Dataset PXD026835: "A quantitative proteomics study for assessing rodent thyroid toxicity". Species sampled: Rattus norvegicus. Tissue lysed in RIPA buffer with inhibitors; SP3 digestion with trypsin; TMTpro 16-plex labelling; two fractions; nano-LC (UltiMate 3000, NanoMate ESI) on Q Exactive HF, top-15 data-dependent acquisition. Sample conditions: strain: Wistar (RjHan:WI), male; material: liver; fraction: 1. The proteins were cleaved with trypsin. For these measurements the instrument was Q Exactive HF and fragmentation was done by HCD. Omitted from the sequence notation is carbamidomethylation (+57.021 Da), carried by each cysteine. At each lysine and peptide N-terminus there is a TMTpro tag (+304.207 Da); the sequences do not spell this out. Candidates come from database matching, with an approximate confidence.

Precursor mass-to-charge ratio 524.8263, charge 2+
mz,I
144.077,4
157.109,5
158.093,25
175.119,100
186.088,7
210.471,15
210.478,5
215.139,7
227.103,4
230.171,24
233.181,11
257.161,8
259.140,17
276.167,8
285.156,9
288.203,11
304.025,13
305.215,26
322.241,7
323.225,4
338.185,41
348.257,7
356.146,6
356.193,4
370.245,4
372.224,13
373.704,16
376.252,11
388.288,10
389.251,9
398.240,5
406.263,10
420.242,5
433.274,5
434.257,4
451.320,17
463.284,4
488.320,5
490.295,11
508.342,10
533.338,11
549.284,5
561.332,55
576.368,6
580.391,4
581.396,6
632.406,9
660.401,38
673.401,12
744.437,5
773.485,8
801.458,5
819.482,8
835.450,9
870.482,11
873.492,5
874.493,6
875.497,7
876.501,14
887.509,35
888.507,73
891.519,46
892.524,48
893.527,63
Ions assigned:
175.12	y1
561.33	b4
660.40	b5
305.22	whole tag
158.09	y1-17
259.14	y2-17
372.22	y3-17
673.40	y7
533.34	a4
490.30	b3
376.25	b1
389.25	y3
632.41	a5
285.16	GGAV internal
773.49	b6
276.17	y2
186.09	GGA internal
348.26	a1
488.32	y4
157.11	y1-18
433.27	b2
Proposed peptides:
- AGGAVLTR | 99%
Calculated mass: 1047.6361 Da; Precursor error: +1.8 ppm; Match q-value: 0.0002; Source protein: All-trans-retinol 13,14-reductase (Retsat, Q8VHE9); Position in protein: 309-316; Protein's organism: Rattus norvegicus; Observed mass: 1047.638 Da; Order not shown by the fragments: none